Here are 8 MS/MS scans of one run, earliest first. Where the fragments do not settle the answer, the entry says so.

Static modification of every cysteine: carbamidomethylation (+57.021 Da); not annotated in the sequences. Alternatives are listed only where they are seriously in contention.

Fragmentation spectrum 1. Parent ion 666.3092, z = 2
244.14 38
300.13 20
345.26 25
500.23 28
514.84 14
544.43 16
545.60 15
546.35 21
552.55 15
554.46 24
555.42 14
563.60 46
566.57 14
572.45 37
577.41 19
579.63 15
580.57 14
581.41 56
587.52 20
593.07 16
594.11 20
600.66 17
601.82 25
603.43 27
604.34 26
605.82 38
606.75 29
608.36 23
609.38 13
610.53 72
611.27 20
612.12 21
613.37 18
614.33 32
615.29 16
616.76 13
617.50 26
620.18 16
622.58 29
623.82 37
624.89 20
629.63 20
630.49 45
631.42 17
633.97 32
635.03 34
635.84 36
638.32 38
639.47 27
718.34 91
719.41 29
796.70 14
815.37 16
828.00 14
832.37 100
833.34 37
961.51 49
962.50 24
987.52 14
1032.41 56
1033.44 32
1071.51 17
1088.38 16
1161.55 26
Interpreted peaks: 244.14 is y2 +PK | 345.26 is y3 +T | 546.35 is y5 +NS | 603.43 is y6 +G | 718.34 is y7 +N(deam) | 832.37 is y8 +N | 961.51 is y9 +E | 1032.41 is y10 +A | 1161.55 is y11 +E | 581.41 is y11²⁺ | 300.13 is b3 +AVE | 500.23 is b5 +AE | 614.33 is b6 +N | 987.52 is b10 | 1088.38 is b11 +T | 815.37 is y8-NH3 | 1071.51 is b11-NH3 | 615.29 is b6 isotope | 719.41 is y7 isotope | 833.34 is y8 isotope | 962.50 is y9 isotope | 1033.44 is y10 isotope
Top candidate: AVEAENN(deam)GNSTPK (85%); AVEAENNGN(deam)STPK (5%)
These differ only in where the modification sits.
Mods: deamidation on N7
Order not fixed by the main ion series: A1-V2, N9-S10, P12-K13

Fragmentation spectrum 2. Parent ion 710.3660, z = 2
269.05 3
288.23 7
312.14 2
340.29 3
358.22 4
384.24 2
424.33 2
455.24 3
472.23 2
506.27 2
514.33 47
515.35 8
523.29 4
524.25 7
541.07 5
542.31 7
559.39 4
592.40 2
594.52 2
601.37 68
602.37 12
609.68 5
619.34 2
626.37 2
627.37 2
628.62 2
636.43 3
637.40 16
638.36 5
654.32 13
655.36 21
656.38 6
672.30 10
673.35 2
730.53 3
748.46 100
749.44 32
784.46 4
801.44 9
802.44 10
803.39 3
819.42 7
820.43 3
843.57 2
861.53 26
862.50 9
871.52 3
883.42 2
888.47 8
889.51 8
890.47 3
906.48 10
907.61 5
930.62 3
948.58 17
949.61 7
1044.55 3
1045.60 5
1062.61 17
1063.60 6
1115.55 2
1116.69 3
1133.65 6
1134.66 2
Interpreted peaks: 288.23 is y2 +IR | 514.33 is y4 +PE | 601.37 is y5 +S | 748.46 is y6 +F | 861.53 is y7 +I | 948.58 is y8 +S | 1062.61 is y9 +N | 1133.65 is y10 +A | 358.22 is b5 | 472.23 is b6 +N | 559.39 is b7 +S | 672.30 is b8 +I | 819.42 is b9 +F | 906.48 is b10 +S | 930.62 is y8-H2O | 1044.55 is y9-H2O | 1045.60 is y9-NH3 | 1116.69 is y10-NH3 | 637.40 is y12-H2O²⁺ | 340.29 is b5-H2O | 455.24 is b6-NH3 | 542.31 is b7-NH3 | 654.32 is b8-H2O | 655.36 is b8-NH3 | 801.44 is b9-H2O | 802.44 is b9-NH3 | 888.47 is b10-H2O | 515.35 is y4 isotope | 602.37 is y5 isotope | 656.38 is b8-NH3 isotope | 673.35 is b8 isotope | 749.44 is y6 isotope | 803.39 is b9-NH3 isotope | 820.43 is b9 isotope | 862.50 is y7 isotope | 907.61 is b10 isotope | 949.61 is y8 isotope | 1063.60 is y9 isotope | 1134.66 is y10 isotope
Top candidate: GASAANSIFSPEIR (99%)
Mods: none
Order not fixed by the main ion series: G1-A4, P11-E12, I13-R14

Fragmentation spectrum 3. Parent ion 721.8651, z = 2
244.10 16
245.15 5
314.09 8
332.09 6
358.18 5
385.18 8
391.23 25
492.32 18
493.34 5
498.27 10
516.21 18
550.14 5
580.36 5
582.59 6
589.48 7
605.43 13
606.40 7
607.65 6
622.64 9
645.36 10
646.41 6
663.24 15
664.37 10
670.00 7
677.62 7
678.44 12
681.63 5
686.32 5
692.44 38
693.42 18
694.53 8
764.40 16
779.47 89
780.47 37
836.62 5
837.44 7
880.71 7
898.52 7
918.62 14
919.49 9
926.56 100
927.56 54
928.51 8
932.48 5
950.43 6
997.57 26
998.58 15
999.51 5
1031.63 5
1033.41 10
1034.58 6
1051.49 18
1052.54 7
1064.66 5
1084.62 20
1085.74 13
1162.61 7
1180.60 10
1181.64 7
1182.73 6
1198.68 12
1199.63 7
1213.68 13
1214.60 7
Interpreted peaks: 244.10 is y2 +PK | 391.23 is y3 +F | 492.32 is y4 +T | 605.43 is y5 +L | 692.44 is y6 +S | 779.47 is y7 +S | 926.56 is y8 +F | 997.57 is y9 +A | 1084.62 is y10 +S | 1213.68 is y11 +E | 358.18 is b3 +LDE | 516.21 is b5 +SA | 663.24 is b6 +F | 837.44 is b8 +SS | 950.43 is b9 +L | 1051.49 is b10 +T | 1198.68 is b11 +F | 498.27 is b5-H2O | 645.36 is b6-H2O | 932.48 is b9-H2O | 1180.60 is b11-H2O | 493.34 is y4 isotope | 606.40 is y5 isotope | 693.42 is y6 isotope | 780.47 is y7 isotope | 927.56 is y8 isotope | 998.58 is y9 isotope | 1052.54 is b10 isotope | 1085.74 is y10 isotope | 1181.64 is b11-H2O isotope | 1199.63 is b11 isotope | 1214.60 is y11 isotope
Top candidate: LDESAFSSLTFPK at M+1 (99%)
Mods: none
Order not fixed by the main ion series: L1-D2, P12-K13

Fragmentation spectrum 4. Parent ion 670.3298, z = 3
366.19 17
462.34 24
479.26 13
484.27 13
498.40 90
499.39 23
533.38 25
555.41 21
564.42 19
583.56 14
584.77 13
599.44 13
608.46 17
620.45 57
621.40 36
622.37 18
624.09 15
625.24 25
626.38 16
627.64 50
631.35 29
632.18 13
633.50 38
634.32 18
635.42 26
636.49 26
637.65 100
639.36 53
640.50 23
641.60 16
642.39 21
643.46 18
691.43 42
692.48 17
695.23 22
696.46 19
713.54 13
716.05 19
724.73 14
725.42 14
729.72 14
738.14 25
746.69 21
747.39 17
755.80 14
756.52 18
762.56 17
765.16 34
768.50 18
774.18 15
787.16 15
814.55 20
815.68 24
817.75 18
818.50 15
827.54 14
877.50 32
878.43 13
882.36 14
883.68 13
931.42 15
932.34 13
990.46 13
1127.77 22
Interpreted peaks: 462.34 is y4 | 533.38 is y5 +A | 620.45 is y6 +S | 691.43 is y7 +A | 762.56 is y8 +A | 877.50 is y9 +D | 639.36 is b6 | 768.50 is b7 +E | 624.09 is b11²⁺ | 774.18 is b15²⁺ | 817.75 is b16²⁺ +S | 765.16 is b15-H2O²⁺ | 931.42 is b8 or b18²⁺ | 640.50 is b6 isotope | 692.48 is y7 isotope | 878.43 is y9 isotope
Top candidate: LNSPNLEYSLDAASASLDK at M+1 (35%); LN(deam)SPNLEYSLDAASASLDK (30%); LNSPN(deam)LEYSLDAASASLDK (25%)
The 1 Da shift has two readings: isotope or deamidation.

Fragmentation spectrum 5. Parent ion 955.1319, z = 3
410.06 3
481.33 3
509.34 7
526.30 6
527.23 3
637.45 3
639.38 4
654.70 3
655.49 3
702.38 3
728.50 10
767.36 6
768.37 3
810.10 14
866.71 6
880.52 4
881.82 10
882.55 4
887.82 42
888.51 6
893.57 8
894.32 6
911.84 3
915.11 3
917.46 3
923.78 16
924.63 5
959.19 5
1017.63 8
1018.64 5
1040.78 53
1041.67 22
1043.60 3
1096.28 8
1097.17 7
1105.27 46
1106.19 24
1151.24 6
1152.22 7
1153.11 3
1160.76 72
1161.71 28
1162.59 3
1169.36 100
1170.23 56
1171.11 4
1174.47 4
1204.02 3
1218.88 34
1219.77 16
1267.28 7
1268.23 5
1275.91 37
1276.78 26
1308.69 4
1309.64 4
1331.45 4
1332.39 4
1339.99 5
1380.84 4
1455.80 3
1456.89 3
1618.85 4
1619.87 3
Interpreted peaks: 639.38 is y5 | 880.52 is y7 +LQ | 1017.63 is y8 +H | 1308.69 is y10 +YQ | 1455.80 is y11 +F | 728.50 is y11²⁺ | 1618.85 is y12 +Y | 810.10 is y12²⁺ | 866.71 is y13²⁺ +L | 959.19 is y15²⁺ +AN | 1040.78 is y16²⁺ +Y | 1105.27 is y17²⁺ +E | 1169.36 is y18²⁺ +Q(deam) | 1218.88 is y19²⁺ +V | 1275.91 is y20²⁺ +N | 526.30 is b5 | 923.78 is y14²⁺ or b15²⁺ | 527.23 is b5 isotope | 1309.64 is y10 isotope | 1456.89 is y11 isotope | 1619.87 is y12 isotope
Top candidate: LAQNVQ(deam)EYANLYFYQHLQNYSQK (30%); LAQN(deam)VQEYANLYFYQHLQNYSQK (25%); LAQNVQEYAN(deam)LYFYQHLQNYSQK (15%); LAQNVQEYANLYFYQ(deam)HLQNYSQK (5%)

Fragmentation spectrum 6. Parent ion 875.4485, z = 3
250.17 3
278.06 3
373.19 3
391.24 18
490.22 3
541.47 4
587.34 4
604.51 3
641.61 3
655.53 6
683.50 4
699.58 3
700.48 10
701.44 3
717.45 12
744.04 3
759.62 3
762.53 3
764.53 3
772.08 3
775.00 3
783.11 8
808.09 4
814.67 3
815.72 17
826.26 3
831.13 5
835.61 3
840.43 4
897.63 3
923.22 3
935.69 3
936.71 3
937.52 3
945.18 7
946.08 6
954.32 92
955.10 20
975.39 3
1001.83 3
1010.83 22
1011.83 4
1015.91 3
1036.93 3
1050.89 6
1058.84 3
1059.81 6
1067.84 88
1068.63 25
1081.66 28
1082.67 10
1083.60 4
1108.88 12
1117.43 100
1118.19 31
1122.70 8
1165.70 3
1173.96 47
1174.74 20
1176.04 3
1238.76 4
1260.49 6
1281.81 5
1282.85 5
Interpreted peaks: 655.53 is y5 | 897.63 is y7 +EI | 1281.81 is y11 | 641.61 is y11²⁺ | 815.72 is y14²⁺ +SNF | 954.32 is y16²⁺ +YN | 1010.83 is y17²⁺ +L | 1067.84 is y18²⁺ +N | 1117.43 is y19²⁺ +V | 1173.96 is y20²⁺ +I | 391.24 is b3 +NYI | 604.51 is b5 +VN | 717.45 is b6 +L | 1108.88 is y19-NH3²⁺ | 587.34 is b5-NH3 | 700.48 is b6-NH3 | 250.17 is a2 | 1081.66 is y9 or b9 | 701.44 is b6-NH3 isotope | 1282.85 is y11 isotope
Top candidate: NYIVNLYNSNFSLPSEITEHLR at M+1 (45%); NYIVNLYN(deam)SNFSLPSEITEHLR (40%); NYIVNLYNSN(deam)FSLPSEITEHLR (10%)
The 1 Da shift has two readings: isotope or deamidation.

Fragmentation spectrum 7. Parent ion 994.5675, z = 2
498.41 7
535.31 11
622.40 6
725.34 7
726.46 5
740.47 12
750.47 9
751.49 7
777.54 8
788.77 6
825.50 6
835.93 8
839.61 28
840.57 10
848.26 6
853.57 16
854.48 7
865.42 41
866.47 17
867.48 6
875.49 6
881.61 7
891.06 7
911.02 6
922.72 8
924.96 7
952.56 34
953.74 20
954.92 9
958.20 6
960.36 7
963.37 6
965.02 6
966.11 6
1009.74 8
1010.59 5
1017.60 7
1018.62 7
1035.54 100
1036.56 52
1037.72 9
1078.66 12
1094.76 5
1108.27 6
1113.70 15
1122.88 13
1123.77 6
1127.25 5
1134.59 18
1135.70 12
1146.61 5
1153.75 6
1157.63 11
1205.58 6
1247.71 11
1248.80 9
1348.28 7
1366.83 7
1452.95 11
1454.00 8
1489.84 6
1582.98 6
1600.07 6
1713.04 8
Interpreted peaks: 535.31 is y4 | 622.40 is y5 +S | 750.47 is y6 +Q | 865.42 is y7 +D | 1035.54 is y9 +GL | 1134.59 is y10 +V | 1247.71 is y11 +L | 1489.84 is y13 +IE | 498.41 is b5 | 740.47 is b7 +IE | 853.57 is b8 +L | 952.56 is b9 +V | 1009.74 is b10 +G | 1122.88 is b11 +L | 1452.95 is b14 +DQS | 1713.04 is b16 +FL | 1017.60 is y9-H2O | 1018.62 is y9-NH3 | 1582.98 is b15-NH3 | 825.50 is a8 | 1094.76 is a11 | 854.48 is b8 isotope | 866.47 is y7 isotope | 953.74 is b9 isotope | 1010.59 is b10 isotope | 1036.56 is y9 isotope | 1123.77 is b11 isotope | 1135.70 is y10 isotope | 1248.80 is y11 isotope | 1454.00 is b14 isotope
Top candidate: IAAEIIELVGLDQSFLQK at M+1 (99%)
Mods: none
Order not fixed by the main ion series: I1-I5, I6-E7, F15-L16, Q17-K18

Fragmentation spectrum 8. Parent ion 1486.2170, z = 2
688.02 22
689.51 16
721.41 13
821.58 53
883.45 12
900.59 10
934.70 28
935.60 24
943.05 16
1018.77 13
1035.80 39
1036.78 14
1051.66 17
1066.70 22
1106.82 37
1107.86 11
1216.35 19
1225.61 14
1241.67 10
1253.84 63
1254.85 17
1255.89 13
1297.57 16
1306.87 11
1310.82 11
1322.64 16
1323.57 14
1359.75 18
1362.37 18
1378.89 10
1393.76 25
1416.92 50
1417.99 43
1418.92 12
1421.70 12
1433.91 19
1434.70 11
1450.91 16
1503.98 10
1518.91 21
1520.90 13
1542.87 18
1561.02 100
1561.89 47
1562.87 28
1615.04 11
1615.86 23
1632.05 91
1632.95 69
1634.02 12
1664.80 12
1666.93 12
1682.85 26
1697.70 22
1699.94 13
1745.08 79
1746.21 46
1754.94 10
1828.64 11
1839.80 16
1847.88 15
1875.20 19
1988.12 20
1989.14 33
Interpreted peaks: 821.58 is y7 | 934.70 is y8 +L | 1035.80 is y9 +T | 1106.82 is y10 +A | 1253.84 is y11 +F | 1416.92 is y12 +Y | 1503.98 is y13 +S | 1561.02 is y14 +G | 1632.05 is y15 +A | 1745.08 is y16 +L | 1988.12 is y18 +NE | 1018.77 is y9-NH3 | 1322.64 is b11-NH3 | 1393.76 is b12-NH3 | 1699.94 is b15-H2O | 1847.88 is b16-NH3 | 1036.78 is y9 isotope | 1107.86 is y10 isotope | 1254.85 is y11 isotope | 1323.57 is b11-NH3 isotope | 1417.99 is y12 isotope | 1561.89 is y14 isotope | 1632.95 is y15 isotope | 1746.21 is y16 isotope
Top candidate: YTNNEFVDNELAGSYFATLTNQFLAK at M+1 (75%); YTNN(deam)EFVDNELAGSYFATLTNQFLAK (5%); YTN(deam)NEFVDNELAGSYFATLTNQFLAK (5%)
The 1 Da shift has two readings: isotope or deamidation.

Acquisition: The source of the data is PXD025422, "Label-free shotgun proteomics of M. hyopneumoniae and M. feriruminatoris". The study covers Mesomycoplasma hyopneumoniae 232 and Mycoplasma feriruminatoris. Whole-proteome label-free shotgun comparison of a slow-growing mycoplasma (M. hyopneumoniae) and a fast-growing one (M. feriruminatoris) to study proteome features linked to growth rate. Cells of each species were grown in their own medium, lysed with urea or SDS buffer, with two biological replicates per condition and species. Conditions of this sample: strain: 232; material: cells; medium: Hayflick medium without glucose with 0.5% sodium pyruvate; time: 48 h growth. Enzyme: trypsin. Fragmentation: CID; instrument: LTQ Orbitrap Velos. Fragment m/z values are accurate only to about 0.5.